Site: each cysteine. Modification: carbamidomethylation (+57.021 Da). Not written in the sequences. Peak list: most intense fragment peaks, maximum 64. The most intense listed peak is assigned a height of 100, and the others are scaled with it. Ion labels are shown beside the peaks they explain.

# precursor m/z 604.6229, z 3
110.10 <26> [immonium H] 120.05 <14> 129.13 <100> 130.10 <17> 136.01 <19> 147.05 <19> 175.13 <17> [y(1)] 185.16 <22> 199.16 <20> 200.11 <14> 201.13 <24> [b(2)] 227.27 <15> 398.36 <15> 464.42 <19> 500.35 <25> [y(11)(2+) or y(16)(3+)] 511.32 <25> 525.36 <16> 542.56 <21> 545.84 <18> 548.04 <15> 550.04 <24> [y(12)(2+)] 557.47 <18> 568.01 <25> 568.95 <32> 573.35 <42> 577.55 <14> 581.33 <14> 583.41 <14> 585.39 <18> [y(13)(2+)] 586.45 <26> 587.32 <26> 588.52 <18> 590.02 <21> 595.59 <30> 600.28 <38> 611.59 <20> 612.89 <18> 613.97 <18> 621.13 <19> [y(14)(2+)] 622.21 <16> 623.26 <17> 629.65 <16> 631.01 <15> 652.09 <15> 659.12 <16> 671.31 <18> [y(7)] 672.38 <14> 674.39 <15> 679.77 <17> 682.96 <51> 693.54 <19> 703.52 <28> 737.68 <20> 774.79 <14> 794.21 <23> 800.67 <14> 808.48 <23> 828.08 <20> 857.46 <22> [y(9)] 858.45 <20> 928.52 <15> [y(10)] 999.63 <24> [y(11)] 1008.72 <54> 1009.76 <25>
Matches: {"EALEEAAVAAGEGHSGASR": "confident, 99%"}
Modifications: none
Monoisotopic mass: 1810.8446 Da
Share of listed intensity explained: 16%
Cleavages seen: 9 of 18
Protein match: Transmembrane protein (TGME49_285830, S8FBN3)
Residues: 1351-1369

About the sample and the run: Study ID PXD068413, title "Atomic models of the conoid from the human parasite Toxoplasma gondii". The origin of the sample is Toxoplasma gondii. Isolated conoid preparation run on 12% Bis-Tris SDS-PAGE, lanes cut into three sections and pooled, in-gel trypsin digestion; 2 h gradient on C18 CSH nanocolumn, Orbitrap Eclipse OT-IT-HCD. The digesting enzyme was trypsin. Acquired on Orbitrap Eclipse. Low-resolution MS/MS; allow 0.5 m/z on fragment masses.